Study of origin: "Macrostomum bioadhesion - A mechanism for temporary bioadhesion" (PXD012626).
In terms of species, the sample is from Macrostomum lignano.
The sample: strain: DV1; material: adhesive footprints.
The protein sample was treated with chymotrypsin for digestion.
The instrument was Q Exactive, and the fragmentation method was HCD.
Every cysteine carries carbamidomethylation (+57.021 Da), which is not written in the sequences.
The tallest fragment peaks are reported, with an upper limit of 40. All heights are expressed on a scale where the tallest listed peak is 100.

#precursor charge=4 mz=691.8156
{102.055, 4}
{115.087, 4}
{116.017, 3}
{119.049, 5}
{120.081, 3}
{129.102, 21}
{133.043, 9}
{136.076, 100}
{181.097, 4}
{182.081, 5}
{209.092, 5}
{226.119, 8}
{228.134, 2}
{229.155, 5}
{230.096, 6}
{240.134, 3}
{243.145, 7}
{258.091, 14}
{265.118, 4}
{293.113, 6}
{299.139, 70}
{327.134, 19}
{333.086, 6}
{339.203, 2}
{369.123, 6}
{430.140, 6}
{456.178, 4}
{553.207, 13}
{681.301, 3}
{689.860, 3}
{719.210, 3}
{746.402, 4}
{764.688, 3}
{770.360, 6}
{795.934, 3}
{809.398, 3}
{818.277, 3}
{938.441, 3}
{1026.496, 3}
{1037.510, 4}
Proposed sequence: YYEPCGDCEVINKVVEKKPCNY
ID confidence: confident
Chemical formula: C120H182N30O39S3
Mass error: -0.3 ppm
Intensity explained: 79%
Cleavages seen: 12 of 21
Measured neutral mass: 2763.233 Da
Order not shown by the fragments: P4-C5, G6-E9, N12-V14, P19-N21
Peak labels:
{102.055, 4} "imm E"
{115.087, 4} "unassigned"
{116.017, 3} "unassigned"
{119.049, 5} "unassigned"
{120.081, 3} "unassigned"
{129.102, 21} "unassigned"
{133.043, 9} "imm C(cam)"
{136.076, 100} "imm Y"
{181.097, 4} "unassigned"
{182.081, 5} "y1"
{209.092, 5} "unassigned"
{226.119, 8} "unassigned"
{228.134, 2} "IN internal"
{229.155, 5} "unassigned"
{230.096, 6} "PC-CO internal"
{240.134, 3} "unassigned"
{243.145, 7} "NK internal"
{258.091, 14} "PC internal"
{265.118, 4} "YE-CO internal"
{293.113, 6} "YE internal"
{299.139, 70} "a2"
{327.134, 19} "b2"
{333.086, 6} "CGD internal"
{339.203, 2} "unassigned"
{369.123, 6} "unassigned"
{430.140, 6} "PCGD internal"
{456.178, 4} "b3"
{553.207, 13} "y4"
{681.301, 3} "y5"
{689.860, 3} "y11^2"
{719.210, 3} "PCGDCE internal"
{746.402, 4} "y12^2"
{764.688, 3} "unassigned"
{770.360, 6} "unassigned"
{795.934, 3} "y13^2"
{809.398, 3} "y6"
{818.277, 3} "unassigned"
{938.441, 3} "y7"
{1026.496, 3} "y17^2"
{1037.510, 4} "y8"